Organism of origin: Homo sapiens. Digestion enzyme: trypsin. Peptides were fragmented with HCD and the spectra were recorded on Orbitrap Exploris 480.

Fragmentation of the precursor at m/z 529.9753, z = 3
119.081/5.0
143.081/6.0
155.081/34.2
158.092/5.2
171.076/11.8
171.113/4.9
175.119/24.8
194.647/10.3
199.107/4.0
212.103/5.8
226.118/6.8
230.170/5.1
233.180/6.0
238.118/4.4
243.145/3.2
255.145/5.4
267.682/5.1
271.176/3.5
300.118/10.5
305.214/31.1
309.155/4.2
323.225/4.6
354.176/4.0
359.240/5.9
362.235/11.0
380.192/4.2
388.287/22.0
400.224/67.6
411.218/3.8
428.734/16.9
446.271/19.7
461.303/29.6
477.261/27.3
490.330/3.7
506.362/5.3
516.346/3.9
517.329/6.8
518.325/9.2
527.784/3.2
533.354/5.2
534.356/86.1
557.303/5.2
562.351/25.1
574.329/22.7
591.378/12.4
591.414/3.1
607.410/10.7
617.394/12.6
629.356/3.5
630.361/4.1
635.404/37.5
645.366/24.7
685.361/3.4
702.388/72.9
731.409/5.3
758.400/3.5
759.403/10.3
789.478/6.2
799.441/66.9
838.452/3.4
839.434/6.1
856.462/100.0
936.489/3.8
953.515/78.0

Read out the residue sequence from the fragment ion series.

The precursor, m/z 529.9753 with charge state 3+, has neutral mass 1586.904 Da.

y-ion series, C-terminus onward, starting at 19.018 (water plus a proton):
y1 175.119: +156.101 = R
y3 359.240: +184.121 = possibly A + L/I
y4 446.271: +87.031 = S
y5 574.329: +128.058 = Q
y6 645.366: +71.037 = A
y7 702.388: +57.022 = G
y8 799.441: +97.053 = P
y9 856.462: +57.021 = G
y10 953.515: +97.053 = P
From the end of the y ladder to the whole peptide (MH+): 634.40 = a stretch that the mass alone does not identify

Starting from a proton (1.007), the b series reads from the N-terminus:
b2 534.356: +533.349 = possibly K(+304.21) + T
b3 635.404: +101.048 = T
b5 789.478: +154.074 = possibly G + P

The steps fix [gap 533.349]TPGPGAQS[gap 184.121]R, where a mass stands for residues that they leave open.

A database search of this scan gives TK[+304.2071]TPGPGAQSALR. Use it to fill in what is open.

533.349 = TK[+304.2071] (calculated 533.350)
184.121 = AL (calculated 184.121)
Calculated mass 1586.906 Da; observed 1586.904 Da.

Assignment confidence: very strong
Peak identities:
int. PG	155.081
y1-NH3	158.092
int. TP-CO	171.113
y1	175.119
int. TP	199.107
int. GPG	212.103
int. PGA	226.118
b2^2	267.682
y2-NH3	271.176
cleaved tag	305.214
int. PGPG	309.155
int. PGAQ	354.176
y3	359.240
int. PGPGA	380.192
y8^2	400.224
y9^2	428.734
y4	446.271
y10^2	477.261
a2	506.362
b2-H2O	516.346
b2-NH3	517.329
y11^2	527.784
b2	534.356
y5-NH3	557.303
y5	574.329
a3	607.410
b3-H2O	617.394
b3	635.404
y6	645.366
y7-NH3	685.361
y7	702.388
b5	789.478
y8	799.441
y9-H2O	838.452
y9-NH3	839.434
y9	856.462
y10-NH3	936.489
y10	953.515